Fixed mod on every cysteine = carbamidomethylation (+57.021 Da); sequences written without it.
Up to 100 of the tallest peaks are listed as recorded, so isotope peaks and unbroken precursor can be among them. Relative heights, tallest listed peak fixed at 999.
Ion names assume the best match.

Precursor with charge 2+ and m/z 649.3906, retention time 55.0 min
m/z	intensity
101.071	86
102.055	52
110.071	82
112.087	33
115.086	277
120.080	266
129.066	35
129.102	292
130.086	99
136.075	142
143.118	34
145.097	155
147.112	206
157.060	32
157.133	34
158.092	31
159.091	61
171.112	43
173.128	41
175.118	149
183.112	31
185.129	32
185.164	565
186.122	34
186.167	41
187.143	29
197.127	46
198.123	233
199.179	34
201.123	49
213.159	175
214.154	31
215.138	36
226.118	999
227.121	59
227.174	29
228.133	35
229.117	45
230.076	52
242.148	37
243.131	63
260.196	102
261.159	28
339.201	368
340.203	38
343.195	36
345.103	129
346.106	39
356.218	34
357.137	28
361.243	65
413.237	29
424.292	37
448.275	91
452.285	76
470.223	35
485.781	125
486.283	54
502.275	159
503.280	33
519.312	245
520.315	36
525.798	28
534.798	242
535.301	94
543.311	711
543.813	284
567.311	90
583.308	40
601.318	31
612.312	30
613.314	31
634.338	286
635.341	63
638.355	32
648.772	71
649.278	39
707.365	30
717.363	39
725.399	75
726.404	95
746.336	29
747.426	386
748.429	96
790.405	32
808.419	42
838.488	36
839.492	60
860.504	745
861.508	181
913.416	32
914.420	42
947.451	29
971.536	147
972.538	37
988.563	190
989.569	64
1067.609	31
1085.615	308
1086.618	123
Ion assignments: y1 +K at 147.112 | y2 +L at 260.196 | y3 +T at 361.243 | y4 +S at 448.275 | y5 +A at 519.312 | y6 +D at 634.338 | y7 +I at 747.426 | y8 +L at 860.504 | y9 +Q at 988.563 | y10 +P at 1085.615 | y10(2+) at 543.311 | b2 +VL at 213.159 | y1-H2O at 129.102 | y1-NH3 at 130.086 | y9-NH3 at 971.536 | y9-H2O(2+) at 485.781 | y10-H2O at 1067.609 | y10-NH3(2+) at 534.798 | a2 at 185.164 | int(TL-CO) at 187.143 | int(TL-H2O) at 197.127 | int(PQ-CO) at 198.123 | int(LI-CO) at 199.179 | int(ID-CO) at 201.123 | int(QL-CO) at 214.154 | int(TL) at 215.138 | int(PQ) at 226.118 | int(LI) at 227.174 | int(ID) at 229.117 | int(QL) at 242.148 | int(LPQ) at 339.201 | int(LIDA) at 413.237 | int(LPQL) at 452.285 | int(PQLID) at 567.311 | Imm-Q at 101.071 | a2 iso1 at 186.167 | int(PQ) iso1 at 227.121 | int(LPQ) iso1 at 340.203 | y9-H2O(2+) iso1 at 486.283 | y5 iso1 at 520.315 | y10-NH3(2+) iso1 at 535.301 | y10(2+) iso1 at 543.813 | y6 iso1 at 635.341 | y7 iso1 at 748.429 | y8 iso1 at 861.508 | y9-NH3 iso1 at 972.538 | y9 iso1 at 989.569 | y10 iso1 at 1086.618
Ranking:
1. VLPQLIDASTLK, probability 99%
PTMs: none | Elemental formula: C59H104N14O18 | Matched intensity: 73% | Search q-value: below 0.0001 | Precursor neutral mass: 1296.767 Da | Order not shown by the fragments: V1-L2

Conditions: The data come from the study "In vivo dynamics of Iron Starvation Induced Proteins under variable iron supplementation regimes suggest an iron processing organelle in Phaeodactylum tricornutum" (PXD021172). The sample comes from Phaeodactylum tricornutum. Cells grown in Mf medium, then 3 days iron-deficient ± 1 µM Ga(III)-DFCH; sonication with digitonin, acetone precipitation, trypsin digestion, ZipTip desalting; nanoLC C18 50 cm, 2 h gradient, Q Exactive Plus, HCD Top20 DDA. Recorded for this sample: material: cells. Enzyme used for proteolysis: trypsin. The instrument in this experiment was Q Exactive Plus.